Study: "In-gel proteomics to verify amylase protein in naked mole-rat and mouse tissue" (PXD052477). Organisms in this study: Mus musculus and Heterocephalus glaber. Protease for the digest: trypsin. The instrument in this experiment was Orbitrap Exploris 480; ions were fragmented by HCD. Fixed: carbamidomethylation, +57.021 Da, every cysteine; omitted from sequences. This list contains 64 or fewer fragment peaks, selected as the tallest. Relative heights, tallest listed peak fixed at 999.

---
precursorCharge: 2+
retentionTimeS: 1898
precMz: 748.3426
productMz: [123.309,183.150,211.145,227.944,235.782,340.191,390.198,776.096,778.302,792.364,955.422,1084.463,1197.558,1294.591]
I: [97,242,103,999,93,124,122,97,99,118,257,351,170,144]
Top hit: NSPIEYECINEK - 0.99
Bonds covered: 6 of 11
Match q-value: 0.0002
Measured neutral mass: 1494.671 Da
Residues the ladder does not order: N1-S2, E7-I9, N10-K12
Peak identities:
| m/z | ion |
|---|---|
| 1084.463 | y_8 |
| 955.422 | y_7 |
| 1197.558 | y_9 |
| 1294.591 | y_10 |
| 390.198 | y_3 |
| 792.364 | y_6 |